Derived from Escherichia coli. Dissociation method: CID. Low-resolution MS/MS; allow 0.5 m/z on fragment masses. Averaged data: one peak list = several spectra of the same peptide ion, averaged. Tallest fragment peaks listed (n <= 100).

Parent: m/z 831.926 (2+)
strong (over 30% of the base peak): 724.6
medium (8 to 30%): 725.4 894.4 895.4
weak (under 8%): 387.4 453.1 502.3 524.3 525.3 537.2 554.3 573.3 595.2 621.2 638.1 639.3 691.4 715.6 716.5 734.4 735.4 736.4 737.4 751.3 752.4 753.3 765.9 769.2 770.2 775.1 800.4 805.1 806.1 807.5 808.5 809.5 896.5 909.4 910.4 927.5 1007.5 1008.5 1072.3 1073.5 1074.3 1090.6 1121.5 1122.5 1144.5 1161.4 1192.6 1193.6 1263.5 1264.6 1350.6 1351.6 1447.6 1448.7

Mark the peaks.
387.4 (y_3 +IVR); 502.3 (y_4 +D); 573.3 (y_5 +A); 736.4 (y_6 +Y); 807.5 (y_7 +A); 894.4 (y_8 +S); 1007.5 (y_9 +I); 1121.5 (y_10 +N); 1192.6 (y_11 +A); 1447.6 (y_14 +PSA); 724.6 (y_14 2+); 775.1 (y_15 2+ +T); 524.3 (b_6-H2O); 751.3 (b_8-H2O); 752.4 (b_8-NH3); 1073.5 (b_11-NH3); 737.4 (y_6 iso1); 753.3 (b_8-NH3 iso1); 808.5 (y_7 iso1); 895.4 (y_8 iso1); 1008.5 (y_9 iso1); 1074.3 (b_11-NH3 iso1); 1122.5 (y_10 iso1); 1193.6 (y_11 iso1); 1448.7 (y_14 iso1)

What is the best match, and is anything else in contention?
NTPSAANISAYADIVR - 0.99

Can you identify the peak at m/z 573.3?
At m/z 573.3: y_5, corresponding to the last 5 residues (ADIVR), charge 1+.

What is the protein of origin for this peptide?
Replicative DNA helicase DnaB (dnaB, P0ACB0), residues 112 to 127.

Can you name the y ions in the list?
y3, y4, y5, y6, y7, y8, y9, y10, y11, y14 and y15.